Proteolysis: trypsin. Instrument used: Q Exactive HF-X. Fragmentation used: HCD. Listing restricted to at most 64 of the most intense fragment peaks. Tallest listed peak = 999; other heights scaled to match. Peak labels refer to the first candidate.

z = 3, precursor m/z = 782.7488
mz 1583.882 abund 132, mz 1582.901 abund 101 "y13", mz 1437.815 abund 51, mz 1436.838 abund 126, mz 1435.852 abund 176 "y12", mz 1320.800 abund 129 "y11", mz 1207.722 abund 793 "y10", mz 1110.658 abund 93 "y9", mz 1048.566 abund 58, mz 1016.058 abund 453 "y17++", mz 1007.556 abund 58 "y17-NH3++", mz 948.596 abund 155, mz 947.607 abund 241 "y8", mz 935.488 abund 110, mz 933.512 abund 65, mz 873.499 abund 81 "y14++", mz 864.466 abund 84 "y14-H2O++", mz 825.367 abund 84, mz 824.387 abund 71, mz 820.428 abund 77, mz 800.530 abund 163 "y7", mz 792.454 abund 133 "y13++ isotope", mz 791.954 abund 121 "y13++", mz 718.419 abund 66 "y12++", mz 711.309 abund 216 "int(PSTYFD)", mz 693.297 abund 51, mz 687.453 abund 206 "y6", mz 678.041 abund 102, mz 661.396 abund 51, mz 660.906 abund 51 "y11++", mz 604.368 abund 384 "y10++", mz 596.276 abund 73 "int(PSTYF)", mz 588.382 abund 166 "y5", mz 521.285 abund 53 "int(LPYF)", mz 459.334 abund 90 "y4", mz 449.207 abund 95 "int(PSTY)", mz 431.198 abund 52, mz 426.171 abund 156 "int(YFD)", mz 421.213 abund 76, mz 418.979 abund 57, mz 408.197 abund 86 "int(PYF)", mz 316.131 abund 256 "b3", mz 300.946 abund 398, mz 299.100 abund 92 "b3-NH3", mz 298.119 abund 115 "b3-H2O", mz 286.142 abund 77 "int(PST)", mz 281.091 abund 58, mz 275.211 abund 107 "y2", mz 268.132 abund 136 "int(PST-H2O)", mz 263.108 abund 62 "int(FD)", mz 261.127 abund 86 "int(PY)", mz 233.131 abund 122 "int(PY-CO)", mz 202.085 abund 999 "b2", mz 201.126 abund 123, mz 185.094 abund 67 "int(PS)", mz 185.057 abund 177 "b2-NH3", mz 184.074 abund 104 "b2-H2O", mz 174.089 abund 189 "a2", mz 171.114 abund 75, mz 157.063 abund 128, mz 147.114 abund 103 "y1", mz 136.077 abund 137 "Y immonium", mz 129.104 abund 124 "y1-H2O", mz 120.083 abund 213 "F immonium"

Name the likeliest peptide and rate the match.
NSNPSTYFDLPYFIVEALKK 0.99